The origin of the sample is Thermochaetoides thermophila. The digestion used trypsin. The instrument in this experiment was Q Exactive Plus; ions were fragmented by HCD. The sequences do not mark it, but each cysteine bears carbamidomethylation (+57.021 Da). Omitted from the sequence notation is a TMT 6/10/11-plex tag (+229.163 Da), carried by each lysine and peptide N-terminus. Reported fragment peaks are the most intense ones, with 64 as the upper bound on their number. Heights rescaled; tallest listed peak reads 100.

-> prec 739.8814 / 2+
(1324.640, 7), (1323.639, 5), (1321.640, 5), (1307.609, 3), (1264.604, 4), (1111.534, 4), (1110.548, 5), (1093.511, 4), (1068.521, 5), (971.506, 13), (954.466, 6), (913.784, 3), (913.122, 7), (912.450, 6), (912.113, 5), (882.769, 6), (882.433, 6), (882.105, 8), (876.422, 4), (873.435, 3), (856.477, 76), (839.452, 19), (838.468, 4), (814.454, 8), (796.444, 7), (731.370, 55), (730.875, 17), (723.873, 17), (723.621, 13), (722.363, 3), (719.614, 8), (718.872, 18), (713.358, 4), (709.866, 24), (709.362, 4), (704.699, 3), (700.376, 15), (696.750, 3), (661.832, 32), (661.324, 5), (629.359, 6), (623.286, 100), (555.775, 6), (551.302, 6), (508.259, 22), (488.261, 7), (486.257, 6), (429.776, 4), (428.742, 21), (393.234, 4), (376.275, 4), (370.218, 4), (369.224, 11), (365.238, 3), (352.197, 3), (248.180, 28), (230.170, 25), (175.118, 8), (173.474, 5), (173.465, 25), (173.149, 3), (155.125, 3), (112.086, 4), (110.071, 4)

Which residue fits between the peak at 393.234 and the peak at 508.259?
The difference is 115.025, which corresponds to aspartate (D), residue mass 115.027.

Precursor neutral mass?
1477.748 Da. Working: subtract the proton mass 1.00728 from the m/z, then multiply by 2.

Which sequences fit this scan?
1. YDDPYARPPR: 99%

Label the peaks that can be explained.
112.086 = imm(R-NH3) | 175.118 = y1 | 230.170 = intact tag | 352.197 = y3-NH3 | 365.238 = a1 | 369.224 = y3 | 393.234 = b1 | 428.742 = y7^2 | 486.257 = y8^2 | 488.261 = internal PYAR | 508.259 = b2 | 555.775 = b7^2 | 623.286 = b3 | 730.875 = p-H2O^2 | 731.370 = p-NH3^2 | 839.452 = y7-NH3 | 856.477 = y7 | 954.466 = y8-NH3 | 971.506 = y8 | 1068.521 = y9-H2O | 1093.511 = b7-NH3 | 1110.548 = b7

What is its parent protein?
Splicing factor srp2-like protein (CTHT_0043780, G0S8X5, Chaetomium thermophilum), residues 254 to 263.